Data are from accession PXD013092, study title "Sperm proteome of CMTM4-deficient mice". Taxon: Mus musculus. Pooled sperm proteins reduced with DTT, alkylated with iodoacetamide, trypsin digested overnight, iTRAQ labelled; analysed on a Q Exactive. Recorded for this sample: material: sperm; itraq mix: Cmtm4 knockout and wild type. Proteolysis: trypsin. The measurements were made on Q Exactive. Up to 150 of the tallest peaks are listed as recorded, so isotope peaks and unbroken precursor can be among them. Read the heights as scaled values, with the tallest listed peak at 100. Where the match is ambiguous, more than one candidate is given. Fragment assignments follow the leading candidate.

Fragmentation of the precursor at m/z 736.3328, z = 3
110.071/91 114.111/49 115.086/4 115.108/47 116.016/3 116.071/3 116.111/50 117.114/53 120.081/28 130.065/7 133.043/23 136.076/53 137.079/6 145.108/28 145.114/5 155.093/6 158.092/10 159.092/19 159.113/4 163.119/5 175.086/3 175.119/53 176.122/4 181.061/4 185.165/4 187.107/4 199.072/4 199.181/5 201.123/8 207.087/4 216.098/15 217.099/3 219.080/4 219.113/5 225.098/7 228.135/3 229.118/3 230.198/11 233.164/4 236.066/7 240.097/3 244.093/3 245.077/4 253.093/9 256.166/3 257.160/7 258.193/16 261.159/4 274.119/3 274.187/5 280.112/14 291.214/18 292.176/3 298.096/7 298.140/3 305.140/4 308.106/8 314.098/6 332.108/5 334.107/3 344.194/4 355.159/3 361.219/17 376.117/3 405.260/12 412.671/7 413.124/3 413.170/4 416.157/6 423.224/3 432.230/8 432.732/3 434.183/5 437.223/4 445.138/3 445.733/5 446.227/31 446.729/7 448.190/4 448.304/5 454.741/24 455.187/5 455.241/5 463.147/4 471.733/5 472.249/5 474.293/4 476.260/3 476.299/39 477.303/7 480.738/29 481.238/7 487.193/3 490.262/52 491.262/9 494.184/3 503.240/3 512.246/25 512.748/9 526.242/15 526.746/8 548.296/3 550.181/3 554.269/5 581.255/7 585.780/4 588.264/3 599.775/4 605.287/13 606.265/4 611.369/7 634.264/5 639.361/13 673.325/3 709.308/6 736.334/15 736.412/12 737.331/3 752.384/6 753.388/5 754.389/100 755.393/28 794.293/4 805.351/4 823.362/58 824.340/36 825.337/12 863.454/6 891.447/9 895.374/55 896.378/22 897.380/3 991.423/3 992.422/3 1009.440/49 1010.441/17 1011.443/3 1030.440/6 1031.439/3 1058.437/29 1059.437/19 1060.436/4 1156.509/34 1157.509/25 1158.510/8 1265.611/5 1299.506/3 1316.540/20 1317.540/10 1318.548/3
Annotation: y1 = 175.119, y2 = 274.187, y3 = 361.219, y4 = 490.262, y5 = 605.287, y7 = 823.362, y8 = 1009.440, y9 = 1156.509, y10 = 1316.540, b1 = 258.193, b2 = 405.260, b3 = 476.299, b4 = 639.361, b5 = 754.389, b6 = 891.447, b6++ = 446.227, b7++ = 526.242, b8++ = 599.775, y1-NH3 = 158.092, y2-NH3 = 257.160, y3-NH3 = 344.194, y4-H2O = 472.249, y5-NH3 = 588.264, y7-H2O = 805.351, y8-H2O = 991.423, y8-NH3 = 992.422, y10-NH3 = 1299.506, b6-H2O++ = 437.223, a1 = 230.198, a3 = 448.304, a4 = 611.369, a6 = 863.454, precursor+++ = 736.334, internal SV-CO = 159.113, internal SV = 187.107, internal SM = 219.080, internal FA = 219.113, internal DH-CO = 225.098, internal DE = 245.077, internal DH = 253.093, internal WS = 274.119, internal C[Carbamidomethyl]F-CO = 280.112, internal HC[Carbamidomethyl] = 298.096, internal C[Carbamidomethyl]F = 308.106, internal DES-H2O = 314.098, internal DES = 332.108, internal SMD = 334.107, internal MDE = 376.117, internal DHC[Carbamidomethyl] = 413.124, internal YDH = 416.157, internal SMDE = 463.147, internal AYDH = 487.193, internal C[Carbamidomethyl]FW = 494.184, H immonium = 110.071, F immonium = 120.081, C(cam) immonium = 133.043, Y immonium = 136.076, W immonium = 159.092, tag ion = 145.108, reporter ion = 114.111, reporter ion = 115.108, reporter ion = 116.111, reporter ion = 117.114, Y immonium isotope = 137.079, y1 isotope = 176.122, b6++ isotope = 446.729, b3 isotope = 477.303, y4 isotope = 491.262, b7++ isotope = 526.746, b5 isotope = 755.393, y8 isotope = 1010.441, y8 2nd isotope = 1011.443, y9 isotope = 1157.509, y9 2nd isotope = 1158.510, y10 isotope = 1317.540, y10 2nd isotope = 1318.548
Best match: [iTRAQ4plex]-IFAYDHC[Carbamidomethyl]FWSMDESVR [0.99]
Formula: C97[13C]3H139N24[15N]O28S2
Precursor mass error: +1.4 ppm
Intensity explained: 70%
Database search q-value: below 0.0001
Protein: Kinesin family member 13B (Kif13b, A0A286YCV9)
Residues: 55-70
Protein's organism: Mus musculus
Precursor neutral mass: 2205.977 Da
Order taken from the database: S10-M11